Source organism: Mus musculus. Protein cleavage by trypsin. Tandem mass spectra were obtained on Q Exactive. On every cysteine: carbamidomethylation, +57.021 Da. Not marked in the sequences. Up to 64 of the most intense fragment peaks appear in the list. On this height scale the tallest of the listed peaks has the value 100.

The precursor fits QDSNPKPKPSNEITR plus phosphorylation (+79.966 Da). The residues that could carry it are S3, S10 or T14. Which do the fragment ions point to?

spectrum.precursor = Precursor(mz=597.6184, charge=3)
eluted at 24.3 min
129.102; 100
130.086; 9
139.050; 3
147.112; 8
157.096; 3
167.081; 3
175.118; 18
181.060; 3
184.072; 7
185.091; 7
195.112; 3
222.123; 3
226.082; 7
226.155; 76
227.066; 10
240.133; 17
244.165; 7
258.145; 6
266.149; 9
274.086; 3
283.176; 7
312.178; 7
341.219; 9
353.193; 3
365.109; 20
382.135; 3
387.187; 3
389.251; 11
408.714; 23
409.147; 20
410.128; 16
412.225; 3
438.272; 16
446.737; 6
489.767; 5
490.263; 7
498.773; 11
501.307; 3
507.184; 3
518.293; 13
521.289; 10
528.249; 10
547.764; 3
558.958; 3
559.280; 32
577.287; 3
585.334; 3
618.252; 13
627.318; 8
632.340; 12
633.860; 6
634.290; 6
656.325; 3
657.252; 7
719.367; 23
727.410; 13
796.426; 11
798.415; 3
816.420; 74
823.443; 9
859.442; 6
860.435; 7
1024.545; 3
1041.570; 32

The modified site is S3, giving QDS[Phospho]NPKPKPSNEITR. With the modification on S3 there is a fit to y(7)^2 at 408.714, y(7) at 816.420 and y(9) at 1041.570; with it on S10 there is not. Fits S3, not T14: y(7)^2 at 408.714, y(7) at 816.420 and y(9) at 1041.570.

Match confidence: confident, 99%
Explained peaks:
816.420 y(7)
1041.570 y(9)
408.714 y(7)^2
719.367 y(6)
175.118 y(1)
518.293 y(4)
632.340 y(5)
389.251 y(3)
521.289 y(9)^2
227.066 b(2)-NH3
226.082 b(2)-H2O
633.860 y(11)^2
1024.545 y(9)-NH3
798.415 y(7)-H2O
585.334 y(10)^2